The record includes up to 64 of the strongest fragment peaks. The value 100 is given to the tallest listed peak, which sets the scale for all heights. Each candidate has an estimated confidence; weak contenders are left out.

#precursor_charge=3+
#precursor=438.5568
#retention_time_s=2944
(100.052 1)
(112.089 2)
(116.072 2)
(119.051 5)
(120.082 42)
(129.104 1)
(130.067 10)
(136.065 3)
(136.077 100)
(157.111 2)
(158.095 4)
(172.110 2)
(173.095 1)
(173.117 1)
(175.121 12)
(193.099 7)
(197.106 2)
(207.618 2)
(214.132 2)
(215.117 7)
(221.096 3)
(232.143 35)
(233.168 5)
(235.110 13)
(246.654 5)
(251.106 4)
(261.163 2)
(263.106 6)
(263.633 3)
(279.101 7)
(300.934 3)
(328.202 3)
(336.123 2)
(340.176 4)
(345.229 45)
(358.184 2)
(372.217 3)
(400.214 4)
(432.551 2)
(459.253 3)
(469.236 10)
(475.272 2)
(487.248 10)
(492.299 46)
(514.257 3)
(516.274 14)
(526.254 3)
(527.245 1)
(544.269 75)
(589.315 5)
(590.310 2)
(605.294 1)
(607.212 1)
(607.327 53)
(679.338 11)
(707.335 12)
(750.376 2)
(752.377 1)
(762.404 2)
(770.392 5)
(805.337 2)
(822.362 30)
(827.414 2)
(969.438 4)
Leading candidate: RGWSGYDFLGR, near certain
PTMs: none
Molecular formula: C60H84N18O16
Explained intensity: 93%
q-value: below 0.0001
Observed mass: 1312.649 Da
Assignments:
112.089: immonium R-NH3
120.082: immonium F
136.077: immonium Y
157.111: y1-H2O
158.095: y1-NH3
173.117: y3++
175.121: y1
193.099: internal GY-CO
197.106: b2-NH3
214.132: b2
215.117: y2-NH3
221.096: internal GY
232.143: y2
233.168: internal FL-CO
235.110: internal DF-CO
246.654: y4++
251.106: internal YD-CO
261.163: internal FL
263.106: internal DF
263.633: b5-H2O++
279.101: internal YD
328.202: y3-NH3
336.123: internal GYD
345.229: y3
372.217: a3
400.214: b3
432.551: p-H2O+++
459.253: a4
469.236: b4-H2O
475.272: y4-NH3
487.248: b4
492.299: y4
516.274: a5
526.254: b5-H2O
527.245: b5-NH3
544.269: b5
589.315: y5-H2O
607.327: y5
679.338: a6
707.335: b6
752.377: y6-H2O
770.392: y6
805.337: b7-NH3
822.362: b7
827.414: y7
969.438: b8

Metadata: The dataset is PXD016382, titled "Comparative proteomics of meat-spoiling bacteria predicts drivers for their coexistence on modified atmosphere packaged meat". The digesting enzyme was trypsin. MS2 spectra: HCD, acquired on Q Exactive HF-X.